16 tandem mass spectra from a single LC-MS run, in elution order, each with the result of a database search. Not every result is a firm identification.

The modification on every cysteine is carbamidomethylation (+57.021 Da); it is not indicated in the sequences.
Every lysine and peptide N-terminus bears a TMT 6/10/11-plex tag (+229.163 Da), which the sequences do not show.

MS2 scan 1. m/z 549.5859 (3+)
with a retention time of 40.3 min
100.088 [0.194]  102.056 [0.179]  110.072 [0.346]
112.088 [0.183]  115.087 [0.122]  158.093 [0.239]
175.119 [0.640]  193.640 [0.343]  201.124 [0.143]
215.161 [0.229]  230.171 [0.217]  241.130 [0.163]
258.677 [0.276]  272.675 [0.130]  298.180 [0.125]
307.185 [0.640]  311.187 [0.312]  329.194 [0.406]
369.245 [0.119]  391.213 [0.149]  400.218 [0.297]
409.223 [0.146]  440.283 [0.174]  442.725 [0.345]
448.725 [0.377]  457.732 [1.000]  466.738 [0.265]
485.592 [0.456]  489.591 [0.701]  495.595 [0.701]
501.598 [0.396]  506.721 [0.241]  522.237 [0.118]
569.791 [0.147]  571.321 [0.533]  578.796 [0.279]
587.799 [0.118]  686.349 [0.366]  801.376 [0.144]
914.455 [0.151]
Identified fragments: 102.056 is immonium E, 112.088 is immonium R-NH3, 158.093 is y1-NH3, 175.119 is y1, 193.640 is b1 2+, 230.171 is tag ion, 272.675 is b3 2+, 307.185 is b4-H3PO4 2+, 329.194 is y3-CH4SO, 400.218 is b6-H3PO4 2+, 440.283 is b2-NH3, 457.732 is b7-H3PO4 2+, 506.721 is b7 2+, 522.237 is y4, 571.321 is y5-CH4SO, 578.796 is b9-H3PO4 2+, 686.349 is y6-CH4SO, 801.376 is y7-CH4SO, 914.455 is b7-H3PO4
Peptide candidates:
1. RASS[Phospho]ADDIEAM[Oxidation]R (95%)
Modified residues: phosphorylation on S4 and oxidation on M11
Measured neutral mass: 1645.736 Da

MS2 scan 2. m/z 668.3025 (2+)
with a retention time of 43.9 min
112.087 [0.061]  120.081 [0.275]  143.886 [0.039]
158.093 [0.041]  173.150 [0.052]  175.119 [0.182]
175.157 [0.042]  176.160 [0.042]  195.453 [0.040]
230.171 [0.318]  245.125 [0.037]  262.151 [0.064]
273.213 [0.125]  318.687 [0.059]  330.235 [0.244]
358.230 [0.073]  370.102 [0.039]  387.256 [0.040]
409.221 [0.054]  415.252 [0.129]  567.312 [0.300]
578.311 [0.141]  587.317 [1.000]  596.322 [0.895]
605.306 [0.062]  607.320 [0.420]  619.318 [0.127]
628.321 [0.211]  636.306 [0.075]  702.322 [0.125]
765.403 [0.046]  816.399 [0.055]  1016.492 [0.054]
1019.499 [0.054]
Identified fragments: 112.087 is immonium R-NH3, 120.081 is immonium F, 158.093 is y1-NH3, 175.119 is y1, 230.171 is tag ion, 245.125 is y2-NH3, 262.151 is y2, 330.235 is a1, 358.230 is b1, 387.256 is a2, 409.221 is y3, 415.252 is b2, 607.320 is y5, 619.318 is precursor-H3PO4 2+, 636.306 is precursor-CH4SO 2+
Peptide candidates:
1. QGM[Oxidation]S[Phospho]PTFSR (99%)
Modified residues: oxidation on M3 and phosphorylation on S4
Measured neutral mass: 1334.590 Da

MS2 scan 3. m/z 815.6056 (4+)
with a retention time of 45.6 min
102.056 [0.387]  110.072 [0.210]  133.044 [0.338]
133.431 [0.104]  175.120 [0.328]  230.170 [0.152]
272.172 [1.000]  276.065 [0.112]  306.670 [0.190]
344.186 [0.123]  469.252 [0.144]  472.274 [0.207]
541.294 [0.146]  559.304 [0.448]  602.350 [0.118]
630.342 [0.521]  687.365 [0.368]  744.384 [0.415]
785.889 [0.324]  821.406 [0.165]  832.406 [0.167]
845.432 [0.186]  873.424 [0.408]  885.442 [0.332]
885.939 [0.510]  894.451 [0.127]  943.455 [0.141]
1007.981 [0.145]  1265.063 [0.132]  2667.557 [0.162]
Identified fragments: 102.056 is immonium E, 110.072 is immonium H, 133.044 is immonium C(cam), 175.120 is y1, 230.170 is tag ion, 272.172 is y2, 276.065 is internal-CD, 469.252 is y5-H3PO4, 472.274 is b4, 541.294 is b5-H2O, 559.304 is b5, 602.350 is a6, 630.342 is b6, 687.365 is b7, 744.384 is b8, 785.889 is y15-H3PO4 2+, 821.406 is y16-H3PO4 2+, 832.406 is y8-H3PO4, 845.432 is a9, 873.424 is b9, 885.442 is y18-H3PO4 2+, 885.939 is y18-H3PO4 2+ iso1
Peptide candidates:
1. GGAGSAGGECDEDGAAPAGRVEEPEHGAS[Phospho]PR (90%)
Modified residues: phosphorylation on S29
Measured neutral mass: 3258.393 Da

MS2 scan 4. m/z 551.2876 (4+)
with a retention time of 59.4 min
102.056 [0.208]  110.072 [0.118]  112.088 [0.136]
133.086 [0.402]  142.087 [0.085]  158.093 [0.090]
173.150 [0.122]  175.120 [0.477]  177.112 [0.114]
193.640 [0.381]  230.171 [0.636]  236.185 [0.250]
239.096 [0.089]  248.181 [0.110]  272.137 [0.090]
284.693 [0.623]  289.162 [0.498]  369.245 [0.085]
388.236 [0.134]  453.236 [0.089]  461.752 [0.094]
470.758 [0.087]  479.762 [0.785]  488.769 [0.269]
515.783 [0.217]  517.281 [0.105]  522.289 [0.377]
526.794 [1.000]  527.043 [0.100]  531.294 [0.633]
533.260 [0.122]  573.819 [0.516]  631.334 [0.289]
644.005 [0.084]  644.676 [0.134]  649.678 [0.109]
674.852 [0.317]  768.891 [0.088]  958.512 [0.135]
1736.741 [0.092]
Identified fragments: 102.056 is immonium E, 112.088 is immonium R-NH3, 158.093 is y1-NH3, 175.120 is y1, 193.640 is b1 2+, 230.171 is tag ion, 272.137 is y2-NH3, 284.693 is b3-H3PO4 2+, 289.162 is y2, 388.236 is y4 2+, 479.762 is b7-H3PO4 2+, 517.281 is y6 2+, 526.794 is precursor-H3PO4 4+, 527.043 is precursor-H3PO4 4+ iso1, 573.819 is y7 2+, 631.334 is y8 2+, 674.852 is y9 2+, 768.891 is y11 2+, 958.512 is b7-H3PO4
Peptide candidates:
1. RLS[Phospho]STSDIEEKENR (98%)
Modified residues: phosphorylation on S3
Measured neutral mass: 2201.121 Da

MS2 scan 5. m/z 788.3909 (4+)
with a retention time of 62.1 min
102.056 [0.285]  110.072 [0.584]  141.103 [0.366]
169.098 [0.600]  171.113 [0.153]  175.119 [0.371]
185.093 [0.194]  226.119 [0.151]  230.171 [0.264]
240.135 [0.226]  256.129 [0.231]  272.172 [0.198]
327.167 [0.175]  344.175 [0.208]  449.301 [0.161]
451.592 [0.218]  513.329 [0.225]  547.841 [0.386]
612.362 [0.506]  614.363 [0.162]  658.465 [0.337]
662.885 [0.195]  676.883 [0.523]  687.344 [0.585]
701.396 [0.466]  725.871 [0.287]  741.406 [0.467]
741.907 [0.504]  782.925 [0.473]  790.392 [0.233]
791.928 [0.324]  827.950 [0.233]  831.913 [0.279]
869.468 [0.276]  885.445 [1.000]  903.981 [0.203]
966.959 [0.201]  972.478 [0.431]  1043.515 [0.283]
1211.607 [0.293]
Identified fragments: 102.056 is immonium E, 141.103 is internal-PA-CO, 169.098 is internal-PA, 175.119 is y1, 185.093 is internal-SP, 226.119 is internal-PQ, 230.171 is tag ion, 240.135 is internal-PAA, 256.129 is internal-SPA, 327.167 is internal-TPQ, 344.175 is y6 2+, 449.301 is b5 2+, 513.329 is b6 2+, 547.841 is b7-H3PO4 2+, 612.362 is b8-H3PO4 2+, 658.465 is b2, 676.883 is b9-H3PO4 2+, 687.344 is y6, 725.871 is b9 2+, 741.406 is b10-H3PO4 2+, 741.907 is b10-H3PO4 2+ iso1, 790.392 is b10 2+, 791.928 is b11-H3PO4 2+, 831.913 is b11-H2O 2+, 885.445 is y8, 972.478 is y9, 1043.515 is y10, 1211.607 is y12
Peptide candidates:
1. AKPAAQS[Phospho]EEETATSPAASPTPQSAER (99%)
Modified residues: phosphorylation on S7
Measured neutral mass: 3149.534 Da

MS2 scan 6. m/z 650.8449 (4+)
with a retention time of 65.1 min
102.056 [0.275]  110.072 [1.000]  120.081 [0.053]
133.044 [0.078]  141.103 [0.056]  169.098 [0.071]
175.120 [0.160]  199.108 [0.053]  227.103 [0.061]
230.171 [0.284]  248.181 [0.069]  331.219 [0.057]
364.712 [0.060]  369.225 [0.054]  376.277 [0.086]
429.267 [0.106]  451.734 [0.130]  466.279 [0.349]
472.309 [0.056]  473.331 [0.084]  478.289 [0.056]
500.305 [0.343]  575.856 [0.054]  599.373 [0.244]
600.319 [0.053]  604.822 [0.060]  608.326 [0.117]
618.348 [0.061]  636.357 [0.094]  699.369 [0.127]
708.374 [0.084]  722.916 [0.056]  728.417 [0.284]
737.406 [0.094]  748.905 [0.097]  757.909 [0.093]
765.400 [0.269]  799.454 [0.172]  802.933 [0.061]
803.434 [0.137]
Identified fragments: 102.056 is immonium E, 110.072 is immonium H, 133.044 is immonium C(cam), 175.120 is y1, 230.171 is tag ion, 369.225 is y3, 429.267 is b3, 466.279 is y4, 472.309 is a4, 500.305 is b4, 599.373 is b5, 722.916 is y12-H3PO4 2+, 728.417 is b6, 799.454 is b7, 802.933 is y13-H3PO4 2+
Peptide candidates:
1. AAGAVEAVCTGHTGKVS[Phospho]PPPR (80%)
2. AAGAVEAVCTGHT[Phospho]GKVSPPPR (10%)
3. AAGAVEAVCT[Phospho]GHTGKVSPPPR (5%)
Too few site-determining ions to place the modification firmly.
Measured neutral mass: 2599.350 Da

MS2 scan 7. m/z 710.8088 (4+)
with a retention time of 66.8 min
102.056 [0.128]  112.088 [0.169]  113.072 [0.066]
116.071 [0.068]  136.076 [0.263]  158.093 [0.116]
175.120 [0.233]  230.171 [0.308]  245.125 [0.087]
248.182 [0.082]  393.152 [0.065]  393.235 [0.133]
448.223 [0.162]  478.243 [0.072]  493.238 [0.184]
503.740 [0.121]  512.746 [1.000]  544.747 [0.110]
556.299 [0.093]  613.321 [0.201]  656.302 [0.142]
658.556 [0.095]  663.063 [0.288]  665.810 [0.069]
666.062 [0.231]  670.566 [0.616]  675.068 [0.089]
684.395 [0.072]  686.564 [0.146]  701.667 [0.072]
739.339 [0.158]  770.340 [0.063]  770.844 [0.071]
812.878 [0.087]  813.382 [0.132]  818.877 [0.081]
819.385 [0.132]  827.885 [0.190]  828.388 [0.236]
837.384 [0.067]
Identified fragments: 102.056 is immonium E, 112.088 is immonium R-NH3, 136.076 is immonium Y, 158.093 is y1-NH3, 175.120 is y1, 230.171 is tag ion, 245.125 is y2-NH3, 393.235 is b1, 493.238 is y5, 512.746 is y9-CH4SO 2+, 544.747 is y9 2+, 556.299 is b2, 613.321 is b3, 656.302 is y6, 739.339 is y7-CH4SO, 827.885 is b13-H3PO4 2+, 828.388 is b13-H3PO4 2+ iso1
Peptide candidates:
1. YYGVS[Phospho]SRDAAEEDERM[Oxidation]YGSSSR (50%)
2. YYGVSS[Phospho]RDAAEEDERM[Oxidation]YGSSSR (40%)
Too few site-determining ions to place the modification firmly.
Measured neutral mass: 2839.206 Da

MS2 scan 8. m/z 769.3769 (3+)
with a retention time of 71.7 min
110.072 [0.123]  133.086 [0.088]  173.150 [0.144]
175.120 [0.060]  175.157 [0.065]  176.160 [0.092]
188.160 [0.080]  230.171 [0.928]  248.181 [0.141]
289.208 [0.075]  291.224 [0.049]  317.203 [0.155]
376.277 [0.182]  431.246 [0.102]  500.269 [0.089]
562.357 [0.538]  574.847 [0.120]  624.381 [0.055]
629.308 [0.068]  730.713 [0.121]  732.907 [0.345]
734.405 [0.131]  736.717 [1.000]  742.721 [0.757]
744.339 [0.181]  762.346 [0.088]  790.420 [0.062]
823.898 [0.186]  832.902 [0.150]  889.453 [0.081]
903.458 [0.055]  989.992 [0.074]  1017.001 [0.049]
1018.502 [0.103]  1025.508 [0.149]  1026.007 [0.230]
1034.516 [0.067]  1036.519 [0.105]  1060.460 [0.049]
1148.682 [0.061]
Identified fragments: 230.171 is tag ion, 289.208 is a1, 317.203 is b1, 376.277 is y1, 431.246 is b2, 500.269 is b3-H3PO4, 562.357 is y2, 574.847 is y6 2+, 624.381 is y7 2+, 629.308 is b4-H3PO4, 732.907 is y9 2+, 734.405 is y4, 736.717 is precursor-H3PO4 3+, 744.339 is b5-H3PO4, 790.420 is y10 2+, 823.898 is b12-H3PO4 2+, 889.453 is y12-H3PO4 2+, 1060.460 is b8-H3PO4, 1148.682 is y6
Peptide candidates:
1. SNS[Phospho]EDGCVGKGDWK (99%)
Modified residues: phosphorylation on S3
Measured neutral mass: 2305.109 Da

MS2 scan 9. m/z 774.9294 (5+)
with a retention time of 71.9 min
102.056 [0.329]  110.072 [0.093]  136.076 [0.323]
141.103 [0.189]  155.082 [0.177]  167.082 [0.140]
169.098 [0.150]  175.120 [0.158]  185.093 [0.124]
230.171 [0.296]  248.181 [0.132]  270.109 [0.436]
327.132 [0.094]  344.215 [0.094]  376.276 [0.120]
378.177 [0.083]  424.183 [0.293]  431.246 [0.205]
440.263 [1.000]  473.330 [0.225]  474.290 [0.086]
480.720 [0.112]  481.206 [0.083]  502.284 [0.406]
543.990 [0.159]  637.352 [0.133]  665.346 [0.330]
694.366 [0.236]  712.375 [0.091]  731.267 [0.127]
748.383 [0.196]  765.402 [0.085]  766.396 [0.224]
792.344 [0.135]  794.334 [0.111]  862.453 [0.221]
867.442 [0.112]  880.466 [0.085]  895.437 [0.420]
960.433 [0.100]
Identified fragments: 102.056 is immonium E, 136.076 is immonium Y, 141.103 is internal-PA-CO, 155.082 is internal-PG, 167.082 is internal-PS-H2O, 169.098 is internal-PA, 175.120 is y1, 185.093 is internal-PS, 230.171 is tag ion, 270.109 is internal-PGD, 327.132 is internal-GPGD, 344.215 is b1, 424.183 is internal-PGPGD, 431.246 is b2, 440.263 is y4, 474.290 is a3, 480.720 is y10 2+, 502.284 is b3, 637.352 is a4, 665.346 is b4, 694.366 is y8-H3PO4, 748.383 is b5-H2O, 765.402 is y9-H3PO4, 766.396 is b5, 792.344 is y8, 862.453 is y10-H3PO4, 867.442 is a6, 895.437 is b6, 960.433 is y10
Peptide candidates:
1. NSAYTEPGDSCVDM[Oxidation]ETDPSEGPGPGDPAGGGT[Phospho]PPAR (90%)
Modified residues: oxidation on M14 and phosphorylation on T32
Measured neutral mass: 3869.611 Da

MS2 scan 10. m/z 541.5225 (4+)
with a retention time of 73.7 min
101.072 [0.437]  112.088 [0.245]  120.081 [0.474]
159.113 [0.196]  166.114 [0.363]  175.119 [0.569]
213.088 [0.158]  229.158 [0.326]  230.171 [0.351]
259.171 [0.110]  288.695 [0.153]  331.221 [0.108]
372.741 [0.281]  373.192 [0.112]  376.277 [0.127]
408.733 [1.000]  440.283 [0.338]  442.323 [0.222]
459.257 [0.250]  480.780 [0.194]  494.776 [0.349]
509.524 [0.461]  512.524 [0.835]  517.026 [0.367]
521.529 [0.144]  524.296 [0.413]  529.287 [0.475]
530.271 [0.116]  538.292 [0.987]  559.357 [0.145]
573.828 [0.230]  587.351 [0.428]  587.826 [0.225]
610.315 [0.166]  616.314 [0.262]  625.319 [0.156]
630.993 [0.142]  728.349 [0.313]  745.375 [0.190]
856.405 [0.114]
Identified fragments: 101.072 is immonium Q, 112.088 is immonium R-NH3, 120.081 is immonium F, 166.114 is y2 2+, 175.119 is y1, 213.088 is internal-PD, 229.158 is b2 2+, 230.171 is tag ion, 331.221 is y2, 408.733 is b5 2+, 440.283 is b2-NH3, 459.257 is b6 2+, 494.776 is b7 2+, 517.026 is precursor-H3PO4 4+, 529.287 is b8-H2O 2+, 538.292 is b8 2+, 587.351 is b3-NH3, 587.826 is b9 2+, 625.319 is y11-H3PO4 2+
Peptide candidates:
1. ARFPDTASVQS[Phospho]SFERR (45%)
2. ARFPDTASVQSS[Phospho]FERR (40%)
3. ARFPDTAS[Phospho]VQSSFERR (15%)
Too few site-determining ions to place the modification firmly.
Measured neutral mass: 2162.061 Da

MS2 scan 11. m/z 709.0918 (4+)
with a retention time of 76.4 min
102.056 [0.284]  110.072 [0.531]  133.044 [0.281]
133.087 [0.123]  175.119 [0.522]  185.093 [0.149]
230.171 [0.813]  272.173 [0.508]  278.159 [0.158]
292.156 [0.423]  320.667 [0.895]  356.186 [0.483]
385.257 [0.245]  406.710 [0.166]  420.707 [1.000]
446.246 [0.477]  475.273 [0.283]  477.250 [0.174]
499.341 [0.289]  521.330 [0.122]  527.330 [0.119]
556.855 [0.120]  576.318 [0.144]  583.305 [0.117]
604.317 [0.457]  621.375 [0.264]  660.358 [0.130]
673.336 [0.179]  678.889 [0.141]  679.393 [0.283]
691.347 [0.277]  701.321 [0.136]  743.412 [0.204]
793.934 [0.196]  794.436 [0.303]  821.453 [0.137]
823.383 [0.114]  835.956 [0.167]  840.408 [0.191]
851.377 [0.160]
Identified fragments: 102.056 is immonium E, 133.044 is immonium C(cam), 175.119 is y1, 230.171 is tag ion, 385.257 is y3, 475.273 is b3, 499.341 is y7 2+, 527.330 is y5, 556.855 is y8 2+, 576.318 is a4, 604.317 is b4, 621.375 is y9 2+, 673.336 is b5-H2O, 678.889 is y10 2+, 691.347 is b5, 743.412 is y11 2+, 793.934 is y12 2+, 794.436 is y12 2+ iso1, 823.383 is a6, 851.377 is b6
Peptide candidates:
1. GSTESCNT[Phospho]TTEDEDLKAAPLR (50%)
2. GSTESCNTT[Phospho]TEDEDLKAAPLR (40%)
3. GSTESCNTTT[Phospho]EDEDLKAAPLR (5%)
Too few site-determining ions to place the modification firmly.
Measured neutral mass: 2832.338 Da

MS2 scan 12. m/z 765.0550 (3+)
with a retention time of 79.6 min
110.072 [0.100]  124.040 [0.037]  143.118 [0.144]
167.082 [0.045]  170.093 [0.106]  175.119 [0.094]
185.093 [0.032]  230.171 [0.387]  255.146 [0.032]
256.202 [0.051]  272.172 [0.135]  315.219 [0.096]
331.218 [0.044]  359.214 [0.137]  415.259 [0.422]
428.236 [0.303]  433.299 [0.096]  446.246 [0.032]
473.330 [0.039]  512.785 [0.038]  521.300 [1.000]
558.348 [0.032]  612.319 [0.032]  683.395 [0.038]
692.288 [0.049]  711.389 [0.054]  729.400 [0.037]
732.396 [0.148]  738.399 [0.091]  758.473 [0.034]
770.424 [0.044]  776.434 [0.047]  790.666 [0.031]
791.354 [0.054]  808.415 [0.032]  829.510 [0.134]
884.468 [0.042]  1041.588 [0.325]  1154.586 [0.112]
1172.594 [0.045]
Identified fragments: 167.082 is internal-PS-H2O, 175.119 is y1, 185.093 is internal-PS, 230.171 is tag ion, 255.146 is y2-NH3, 272.172 is y2, 315.219 is y3 2+, 331.218 is a1, 359.214 is b1, 415.259 is y5 2+, 428.236 is b2-H3PO4, 512.785 is y7-NH3 2+, 521.300 is y7 2+, 558.348 is internal-AEK, 612.319 is b4-H3PO4, 692.288 is b4-H2O, 711.389 is b5-H3PO4, 732.396 is precursor-H3PO4 3+, 758.473 is y4, 770.424 is internal-PDAEK, 791.354 is b5-H2O, 829.510 is y5, 1041.588 is y7, 1154.586 is b9-H3PO4
Peptide candidates:
1. ES[Phospho]PSVLNTDPDAEKPR (85%)
2. ESPS[Phospho]VLNTDPDAEKPR (5%)
Too few site-determining ions to place the modification firmly.
Modified residues: phosphorylation on S2
Measured neutral mass: 2292.143 Da

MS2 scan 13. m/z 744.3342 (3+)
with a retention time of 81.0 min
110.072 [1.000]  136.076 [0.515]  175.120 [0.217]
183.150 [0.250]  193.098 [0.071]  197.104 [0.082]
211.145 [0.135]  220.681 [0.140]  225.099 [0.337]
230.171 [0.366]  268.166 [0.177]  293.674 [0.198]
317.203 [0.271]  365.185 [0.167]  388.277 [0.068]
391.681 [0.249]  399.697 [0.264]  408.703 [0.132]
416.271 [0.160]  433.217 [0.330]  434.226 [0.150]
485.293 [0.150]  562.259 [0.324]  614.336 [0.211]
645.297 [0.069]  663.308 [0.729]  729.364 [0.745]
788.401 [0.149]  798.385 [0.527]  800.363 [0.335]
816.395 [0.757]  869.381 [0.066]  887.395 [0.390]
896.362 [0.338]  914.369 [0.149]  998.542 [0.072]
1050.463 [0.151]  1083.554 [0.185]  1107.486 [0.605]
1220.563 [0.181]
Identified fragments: 110.072 is immonium H, 136.076 is immonium Y, 175.120 is y1, 183.150 is internal-PL-CO, 197.104 is internal-SH-CO, 211.145 is internal-PL, 225.099 is internal-SH, 230.171 is tag ion, 268.166 is internal-PLG, 317.203 is b1, 388.277 is a2, 391.681 is y7-H2O 2+, 416.271 is b2, 433.217 is y4, 485.293 is b3-H3PO4, 562.259 is y5, 614.336 is b4-H3PO4, 645.297 is y6-H2O, 663.308 is y6, 729.364 is b5-H3PO4, 800.363 is y7, 816.395 is b6-H3PO4, 869.381 is y8-H2O, 887.395 is y8, 896.362 is b6-H2O, 914.369 is b6, 1050.463 is y9, 1083.554 is b9-H3PO4, 1107.486 is y10, 1220.563 is y11
Peptide candidates:
1. SVS[Phospho]EDSPLGYSHTEGNSR (99%)
Modified residues: phosphorylation on S3
Measured neutral mass: 2229.981 Da

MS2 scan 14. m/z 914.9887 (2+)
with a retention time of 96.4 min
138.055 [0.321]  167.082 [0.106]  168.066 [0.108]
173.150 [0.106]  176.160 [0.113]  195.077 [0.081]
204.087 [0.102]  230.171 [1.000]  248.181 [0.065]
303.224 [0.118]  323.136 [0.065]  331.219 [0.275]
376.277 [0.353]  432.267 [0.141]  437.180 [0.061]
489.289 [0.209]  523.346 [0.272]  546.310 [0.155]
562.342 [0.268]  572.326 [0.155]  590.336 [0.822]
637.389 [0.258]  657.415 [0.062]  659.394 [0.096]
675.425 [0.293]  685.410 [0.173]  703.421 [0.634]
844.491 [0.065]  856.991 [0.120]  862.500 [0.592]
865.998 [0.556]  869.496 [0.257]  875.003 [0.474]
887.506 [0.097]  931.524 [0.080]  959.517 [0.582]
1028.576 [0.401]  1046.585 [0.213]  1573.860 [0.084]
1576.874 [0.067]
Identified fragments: 230.171 is tag ion, 303.224 is a1, 331.219 is b1, 376.277 is y1, 432.267 is b2, 489.289 is b3, 523.346 is y2, 562.342 is a4, 572.326 is b4-H2O, 590.336 is b4, 637.389 is y3, 675.425 is a5, 685.410 is b5-H2O, 703.421 is b5, 862.500 is y5, 865.998 is precursor-H3PO4 2+, 869.496 is b7-H3PO4, 931.524 is y6-H3PO4, 1028.576 is y7-H3PO4
Peptide candidates:
1. TTGTLPS[Phospho]PQNFK (99%)
Modified residues: phosphorylation on S7
Measured neutral mass: 1827.963 Da

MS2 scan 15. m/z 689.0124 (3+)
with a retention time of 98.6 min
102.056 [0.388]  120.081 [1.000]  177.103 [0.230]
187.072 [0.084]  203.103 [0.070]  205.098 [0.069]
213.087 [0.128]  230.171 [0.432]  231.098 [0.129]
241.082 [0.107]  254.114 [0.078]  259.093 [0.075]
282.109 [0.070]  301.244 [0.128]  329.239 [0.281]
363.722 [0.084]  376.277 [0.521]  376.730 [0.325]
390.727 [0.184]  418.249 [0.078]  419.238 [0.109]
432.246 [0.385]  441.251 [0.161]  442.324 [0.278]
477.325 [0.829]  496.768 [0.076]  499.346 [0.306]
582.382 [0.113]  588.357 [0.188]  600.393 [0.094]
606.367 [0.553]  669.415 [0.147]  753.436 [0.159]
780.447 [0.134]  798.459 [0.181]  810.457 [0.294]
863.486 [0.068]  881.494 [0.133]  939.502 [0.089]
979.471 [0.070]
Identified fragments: 102.056 is immonium E, 120.081 is immonium F, 177.103 is internal-GF-CO, 187.072 is internal-EG, 203.103 is internal-ET-CO, 205.098 is internal-GF, 213.087 is internal-ET-H2O, 230.171 is tag ion, 231.098 is internal-ET, 241.082 is internal-EE-H2O, 259.093 is internal-EE, 301.244 is a1, 329.239 is b1, 376.277 is y1, 442.324 is b2, 477.325 is y2, 499.346 is b3, 582.382 is b4-H2O, 588.357 is y3-H2O, 600.393 is b4, 606.367 is y3, 669.415 is b5-H3PO4, 753.436 is y4, 798.459 is b6-H3PO4, 810.457 is y5, 939.502 is y6, 979.471 is b7-H2O
Peptide candidates:
1. VLGTS[Phospho]ETEEGFETK (95%)
Modified residues: phosphorylation on S5
Measured neutral mass: 2064.015 Da

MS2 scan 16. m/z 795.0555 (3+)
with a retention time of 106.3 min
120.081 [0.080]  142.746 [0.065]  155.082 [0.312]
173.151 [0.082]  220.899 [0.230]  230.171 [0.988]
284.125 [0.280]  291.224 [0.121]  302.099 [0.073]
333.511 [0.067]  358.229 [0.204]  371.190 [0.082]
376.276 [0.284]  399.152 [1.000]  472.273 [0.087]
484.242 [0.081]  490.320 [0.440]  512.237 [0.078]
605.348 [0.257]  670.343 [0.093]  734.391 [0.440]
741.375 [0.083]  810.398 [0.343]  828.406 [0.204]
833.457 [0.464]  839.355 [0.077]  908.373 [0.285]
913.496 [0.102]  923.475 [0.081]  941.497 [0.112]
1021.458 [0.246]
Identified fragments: 155.082 is internal-PG, 230.171 is tag ion, 284.125 is internal-PGE, 302.099 is internal-GED, 358.229 is b1, 376.276 is y1, 399.152 is internal-PGED, 472.273 is b2, 490.320 is y2, 512.237 is internal-PGEDI, 605.348 is y3, 670.343 is b4-H3PO4, 734.391 is y4, 741.375 is b5-H3PO4, 828.406 is b6-H3PO4, 833.457 is y5, 839.355 is b5, 908.373 is b6-H2O, 941.497 is b7-H3PO4, 1021.458 is b7-H2O
Peptide candidates:
1. QNS[Phospho]EASLPGEDIVEDNK (99%)
Modified residues: phosphorylation on S3
Measured neutral mass: 2382.145 Da

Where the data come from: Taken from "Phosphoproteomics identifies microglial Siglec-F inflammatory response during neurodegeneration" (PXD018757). The material is from Mus musculus. The sample: method: TMT labelled, phosphopeptide enrichment, LC-MS/MS. For digestion, trypsin was used. Fragmentation method: HCD.